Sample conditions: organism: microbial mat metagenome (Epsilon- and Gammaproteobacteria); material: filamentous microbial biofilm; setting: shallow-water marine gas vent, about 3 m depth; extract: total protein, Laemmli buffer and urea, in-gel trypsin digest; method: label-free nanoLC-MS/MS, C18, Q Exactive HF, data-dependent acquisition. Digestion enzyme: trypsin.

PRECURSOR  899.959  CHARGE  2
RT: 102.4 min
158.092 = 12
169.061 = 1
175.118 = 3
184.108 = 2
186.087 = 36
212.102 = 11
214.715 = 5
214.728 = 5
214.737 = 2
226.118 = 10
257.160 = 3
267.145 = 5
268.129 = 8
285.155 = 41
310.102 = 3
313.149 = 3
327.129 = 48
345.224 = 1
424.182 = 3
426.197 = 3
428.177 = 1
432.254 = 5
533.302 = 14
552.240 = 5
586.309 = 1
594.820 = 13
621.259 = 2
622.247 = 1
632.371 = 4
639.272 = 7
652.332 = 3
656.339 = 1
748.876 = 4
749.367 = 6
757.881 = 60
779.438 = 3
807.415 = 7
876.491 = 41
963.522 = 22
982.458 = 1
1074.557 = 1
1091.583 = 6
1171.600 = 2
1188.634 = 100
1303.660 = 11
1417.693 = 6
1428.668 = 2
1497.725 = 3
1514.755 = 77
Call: NAVPNDPQSPFVTSGIR
ID confidence: 0.99
Calculated monoisotopic mass: 1797.9010 Da
Bonds covered: 14 of 16
Precursor neutral mass: 1797.903 Da
Residues the ladder does not order: N1-A2, G15-I16
Marked peaks: a2 at 158.09, b2-NH3 at 169.06, y1 at 175.12, int PN-CO at 184.11, b2 at 186.09, int PN at 212.10, int PQ at 226.12, a3 at 257.16, b3-H2O at 267.15, b3-NH3 at 268.13, b3 at 285.16, int PQS at 313.15, int PND at 327.13, y3 at 345.22, int PNDP at 424.18, int VPND at 426.20, int DPQS at 428.18, y4 at 432.25, y5 at 533.30, int PNDPQ at 552.24, y11-NH3 2+ at 586.31, y11 2+ at 594.82, y6 at 632.37, int PNDPQS at 639.27, y12 2+ at 652.33, int PQSPFV at 656.34, y14-H2O 2+ at 748.88, y14-NH3 2+ at 749.37, y14 2+ at 757.88, y7 at 779.44, y15 2+ at 807.42, y8 at 876.49, y9 at 963.52, y10-NH3 at 1074.56, y10 at 1091.58, y11-NH3 at 1171.60, y11 at 1188.63, y12 at 1303.66, y13 at 1417.69, y14-NH3 at 1497.73, y14 at 1514.76